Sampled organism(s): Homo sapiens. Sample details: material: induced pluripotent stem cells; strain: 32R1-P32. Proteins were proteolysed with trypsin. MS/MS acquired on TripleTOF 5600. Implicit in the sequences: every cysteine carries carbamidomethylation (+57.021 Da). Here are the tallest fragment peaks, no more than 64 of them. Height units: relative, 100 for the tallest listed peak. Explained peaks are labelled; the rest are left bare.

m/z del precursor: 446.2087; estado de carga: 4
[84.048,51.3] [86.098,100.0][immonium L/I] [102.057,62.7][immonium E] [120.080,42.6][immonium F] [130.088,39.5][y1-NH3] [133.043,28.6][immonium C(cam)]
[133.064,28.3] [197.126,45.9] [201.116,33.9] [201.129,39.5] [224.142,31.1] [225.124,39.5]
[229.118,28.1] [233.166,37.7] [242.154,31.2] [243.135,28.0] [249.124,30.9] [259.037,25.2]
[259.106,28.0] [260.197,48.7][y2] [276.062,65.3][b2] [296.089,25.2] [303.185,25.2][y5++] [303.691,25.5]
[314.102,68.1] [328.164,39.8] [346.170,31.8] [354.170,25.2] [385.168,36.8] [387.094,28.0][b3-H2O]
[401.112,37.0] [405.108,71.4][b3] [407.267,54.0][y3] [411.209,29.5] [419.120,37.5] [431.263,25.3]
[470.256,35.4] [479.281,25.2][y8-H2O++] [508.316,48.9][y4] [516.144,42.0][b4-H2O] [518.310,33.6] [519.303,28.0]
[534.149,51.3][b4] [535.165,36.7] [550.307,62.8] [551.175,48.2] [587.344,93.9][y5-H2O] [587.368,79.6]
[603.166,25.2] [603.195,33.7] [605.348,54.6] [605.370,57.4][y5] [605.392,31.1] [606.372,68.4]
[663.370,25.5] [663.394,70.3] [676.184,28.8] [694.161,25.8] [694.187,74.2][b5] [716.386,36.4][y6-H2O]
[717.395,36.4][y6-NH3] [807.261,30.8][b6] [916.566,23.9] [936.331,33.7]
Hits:
#1 DCEECIQLEPTFIK [secure]
Mods: only the fixed ones | Formula: C76H120N18O27S2 | Calculated mass: 1780.8012 Da | Precursor mass error: +2.5 ppm | Intensity explained: 40% | Bonds covered: 9 of 13 | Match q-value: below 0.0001 | Taxon: Homo sapiens | Order not shown by the fragments: D1-C2, Q7-E9, I13-K14